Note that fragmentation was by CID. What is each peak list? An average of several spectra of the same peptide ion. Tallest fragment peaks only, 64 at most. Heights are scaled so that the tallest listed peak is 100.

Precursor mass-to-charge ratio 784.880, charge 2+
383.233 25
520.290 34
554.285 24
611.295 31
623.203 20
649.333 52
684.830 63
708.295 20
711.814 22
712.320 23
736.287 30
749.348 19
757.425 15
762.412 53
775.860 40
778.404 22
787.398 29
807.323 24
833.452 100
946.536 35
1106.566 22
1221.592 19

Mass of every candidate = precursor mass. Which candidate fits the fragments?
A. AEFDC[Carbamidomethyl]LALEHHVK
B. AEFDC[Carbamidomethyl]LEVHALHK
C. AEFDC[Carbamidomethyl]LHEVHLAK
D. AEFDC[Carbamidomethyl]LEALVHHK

The answer is A. The matched b and y ions number 15 for A, 10 for B, 10 for C and 11 for D.

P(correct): 99%
Ion assignments: y3 383.233, y4 520.290, y10^2 611.295, b5 623.203, y5 649.333, y11^2 684.830, a6 708.295, b12^2 711.814, b12^2+i 712.320, b6 736.287, y12^2 749.348, y6 762.412, parent-H2O^2 775.860, b7 807.323, y7 833.452, y8 946.536, y9 1106.566, y10 1221.592